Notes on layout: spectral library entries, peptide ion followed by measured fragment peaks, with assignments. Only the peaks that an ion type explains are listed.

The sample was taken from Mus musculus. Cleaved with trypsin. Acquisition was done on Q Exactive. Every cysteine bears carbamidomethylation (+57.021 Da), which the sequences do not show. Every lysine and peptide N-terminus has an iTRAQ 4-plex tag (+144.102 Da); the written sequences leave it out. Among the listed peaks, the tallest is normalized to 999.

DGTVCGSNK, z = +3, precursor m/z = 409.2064
ion at 291.215, 999 y1
ion at 289.162, 719 a2
ion at 145.108, 456 tag ion
ion at 400.195, 391 b3-H2O
ion at 418.206, 330 b3
ion at 133.043, 303 immonium C(cam)
ion at 549.312, 147 y4
ion at 390.211, 135 a3
ion at 405.258, 131 y2
ion at 388.228, 116 y2-NH3
ion at 517.273, 94 b4
How sure: 99%

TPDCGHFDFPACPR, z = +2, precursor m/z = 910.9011
ion at 747.361, 999 y6
ion at 218.162, 431 a1
ion at 600.292, 283 y5
ion at 246.157, 259 b1
ion at 145.109, 191 tag ion
ion at 272.172, 190 y2
ion at 255.145, 152 y2-NH3
ion at 329.127, 140 internal PAC
ion at 862.387, 131 y7
ion at 1009.457, 130 y8
ion at 110.071, 110 immonium H
ion at 567.198, 106 internal PDCGH
ion at 175.119, 100 y1
ion at 1363.567, 98 y11
ion at 458.237, 90 b3
ion at 415.175, 85 y3-NH3
ion at 730.335, 81 y6-NH3
ion at 583.266, 74 y5-NH3
ion at 355.118, 73 internal CGH
ion at 1575.646, 68 y13
ion at 476.196, 62 internal FPAC
ion at 400.161, 52 internal HFD
ion at 373.117, 51 internal PDC
ion at 1203.537, 50 y10
ion at 133.043, 49 immonium C(cam)
ion at 432.202, 48 y3
ion at 537.725, 47 b8^2
ion at 1074.450, 46 b8
ion at 714.268, 45 internal PDCGHF
ion at 213.087, 45 internal PD
ion at 457.184, 43 internal GHFD
How sure: 99%

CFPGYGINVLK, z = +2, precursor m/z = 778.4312
ion at 305.140, 999 b1
ion at 291.214, 929 y1
ion at 277.145, 631 a1
ion at 404.299, 562 y2
ion at 145.108, 475 tag ion
ion at 1104.652, 327 y9
ion at 617.410, 295 y4
ion at 452.209, 251 b2
ion at 826.368, 197 b6
ion at 136.076, 195 immonium Y
ion at 375.166, 191 internal PGYG
ion at 503.367, 182 y3
ion at 424.214, 170 a2
ion at 120.081, 166 immonium F
ion at 602.294, 162 internal PGYGIN
ion at 787.516, 160 y6
ion at 488.250, 138 internal PGYGI
ion at 606.283, 136 b4
ion at 1007.603, 111 y8
ion at 285.155, 111 internal GIN
ion at 1053.493, 106 b8
ion at 741.353, 101 a5
ion at 318.145, 95 internal PGY
ion at 155.081, 89 internal PG
ion at 769.346, 83 b5
ion at 730.493, 72 y5
ion at 939.452, 71 b7
ion at 384.224, 68 internal GINV
How sure: 99%

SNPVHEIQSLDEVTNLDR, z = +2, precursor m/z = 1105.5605
ion at 542.306, 999 b4
ion at 175.119, 982 y1
ion at 346.184, 951 b2
ion at 443.237, 896 b3
ion at 847.432, 596 b14^2
ion at 514.312, 567 a4
ion at 846.432, 531 y7
ion at 267.109, 420 internal HE
ion at 679.366, 374 b5
ion at 110.071, 345 immonium H
ion at 808.410, 344 b6
ion at 145.109, 288 tag ion
ion at 232.142, 283 b1
ion at 1532.761, 264 y13 M+1
ion at 651.371, 191 a5
ion at 1161.576, 183 y10
ion at 1402.721, 176 y12
ion at 463.231, 170 internal PVHE
ion at 1531.748, 164 y13
ion at 717.389, 163 y6
ion at 961.460, 154 y8
ion at 1290.639, 152 y11 M+1
ion at 245.077, 147 internal DE
ion at 1289.627, 147 y11
ion at 273.120, 145 y2-NH3
ion at 415.242, 140 a3
ion at 576.317, 137 internal PVHEI
ion at 618.322, 133 y5
ion at 444.209, 130 internal QSLD
ion at 290.146, 128 y2
How sure: 99%